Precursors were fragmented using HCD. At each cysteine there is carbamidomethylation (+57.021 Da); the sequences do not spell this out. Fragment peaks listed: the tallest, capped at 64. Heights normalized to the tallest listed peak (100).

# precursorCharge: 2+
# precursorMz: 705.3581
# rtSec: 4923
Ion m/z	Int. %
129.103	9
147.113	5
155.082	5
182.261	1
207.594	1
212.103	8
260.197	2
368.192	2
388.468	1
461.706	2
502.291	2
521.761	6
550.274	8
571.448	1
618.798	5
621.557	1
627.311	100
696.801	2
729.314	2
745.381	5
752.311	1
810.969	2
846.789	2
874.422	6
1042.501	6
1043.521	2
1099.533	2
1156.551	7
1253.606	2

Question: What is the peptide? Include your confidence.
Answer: GVPGGPAENENGALK
Confidence in the match: 99%

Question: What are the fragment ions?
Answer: 147.113 [y(1)]; 260.197 [y(2)]; 502.291 [y(5)]; 745.381 [y(7)]; 874.422 [y(8)]; 1042.501 [y(10)]; 521.761 [y(10)²⁺]; 1099.533 [y(11)]; 550.274 [y(11)²⁺]; 1156.551 [y(12)]; 1253.606 [y(13)]; 627.311 [y(13)²⁺]; 368.192 [b(5)]; 618.798 [y(13)-NH3²⁺]; 129.103 [a(2)]; 155.082 [internal PG]; 212.103 [internal PGG]

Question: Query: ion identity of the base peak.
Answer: The signal at m/z 627.311 corresponds to y(13)²⁺, namely the last 13 residues (PGGPAENENGALK), charge 2+.

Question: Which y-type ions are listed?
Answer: y1, y2, y5, y7, y8, y10, y11, y12 and y13.

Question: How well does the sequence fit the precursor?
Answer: Taking 705.3546 as the calculated m/z, the error equals +5.0 ppm.

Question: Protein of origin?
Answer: AP-4 complex accessory subunit RUSC1 (RUSC1, Q9BVN2), residues 789 to 803.